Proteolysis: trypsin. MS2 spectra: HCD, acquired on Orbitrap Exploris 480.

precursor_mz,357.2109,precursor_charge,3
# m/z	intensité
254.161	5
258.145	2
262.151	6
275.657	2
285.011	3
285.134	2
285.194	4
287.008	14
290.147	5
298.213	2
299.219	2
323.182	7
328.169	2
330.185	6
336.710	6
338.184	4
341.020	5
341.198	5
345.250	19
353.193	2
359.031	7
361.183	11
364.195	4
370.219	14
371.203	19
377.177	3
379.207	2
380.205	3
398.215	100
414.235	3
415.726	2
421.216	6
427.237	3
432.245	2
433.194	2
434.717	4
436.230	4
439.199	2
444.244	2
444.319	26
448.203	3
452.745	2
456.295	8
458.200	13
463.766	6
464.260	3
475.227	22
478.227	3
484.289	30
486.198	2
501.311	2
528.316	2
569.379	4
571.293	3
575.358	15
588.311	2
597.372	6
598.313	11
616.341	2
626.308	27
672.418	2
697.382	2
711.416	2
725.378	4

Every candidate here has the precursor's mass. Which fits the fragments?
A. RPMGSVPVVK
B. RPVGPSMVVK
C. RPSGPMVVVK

Option C. How many b and y ions does each candidate match? 3 for A, 3 for B and 10 for C.

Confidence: almost certain, 99%
Fragment assignments: 345.250 [y3], 444.319 [y4], 575.358 [y5], 672.418 [y6], 336.710 [y6 2+], 254.161 [b2], 341.198 [b3], 398.215 [b4], 626.308 [b6], 725.378 [b7], 323.182 [b3-H2O], 380.205 [b4-H2O], 370.219 [a4], 598.313 [a6], 697.382 [a7], 298.213 [internal VVV], 328.169 [internal PMV], 330.185 [internal MVV], 427.237 [internal PMVV]
Another precursor seems to contribute: VRDLLNADR (3+), giving 290.147 [y2], 361.183 [y3], 371.203 [b3], 475.227 [y4], 484.289 [b4], 588.311 [y5], 597.372 [b5], 711.416 [b6]